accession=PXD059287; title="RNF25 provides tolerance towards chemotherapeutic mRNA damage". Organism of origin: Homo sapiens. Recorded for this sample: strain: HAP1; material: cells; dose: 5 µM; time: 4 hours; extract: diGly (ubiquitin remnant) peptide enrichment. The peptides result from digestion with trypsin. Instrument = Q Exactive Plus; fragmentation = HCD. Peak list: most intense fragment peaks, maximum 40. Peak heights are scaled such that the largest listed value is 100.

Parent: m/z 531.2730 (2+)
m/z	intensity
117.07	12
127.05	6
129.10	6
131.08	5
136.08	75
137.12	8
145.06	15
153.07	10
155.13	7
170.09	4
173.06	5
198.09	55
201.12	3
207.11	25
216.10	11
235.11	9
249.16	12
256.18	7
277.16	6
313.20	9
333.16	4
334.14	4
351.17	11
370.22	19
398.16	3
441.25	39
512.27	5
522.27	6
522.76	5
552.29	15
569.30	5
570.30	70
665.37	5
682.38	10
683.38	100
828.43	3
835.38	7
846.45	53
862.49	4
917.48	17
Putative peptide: GSAYLEAGGTK[Label:13C(6)15N(2)] (99%)
Share of listed intensity explained: 87%; Backbone bonds with an ion: 9 of 10; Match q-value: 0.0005; Protein match: Exosome complex component MTR3 (EXOSC6, Q5RKV6); Position in protein: 51-61; Protein's organism: Homo sapiens; Measured neutral mass: 1060.531 Da; Residues the ladder does not order: G1-S2
Annotation: 117.07: a2, 127.05: b2-H2O, 136.08: immonium Y, 137.12: y1-H2O, 145.06: b2, 155.13: y1, 198.09: b3-H2O, 207.11: int AY-CO, 216.10: b3, 235.11: int AY, 249.16: int YL-CO, 256.18: y2, 277.16: int YL, 313.20: y3, 370.22: y4, 441.25: y5, 522.27: precursor-H2O++, 522.76: precursor-NH3++, 552.29: y6-H2O, 570.30: y6, 665.37: y7-H2O, 683.38: y7, 828.43: y8-H2O, 846.45: y8, 917.48: y9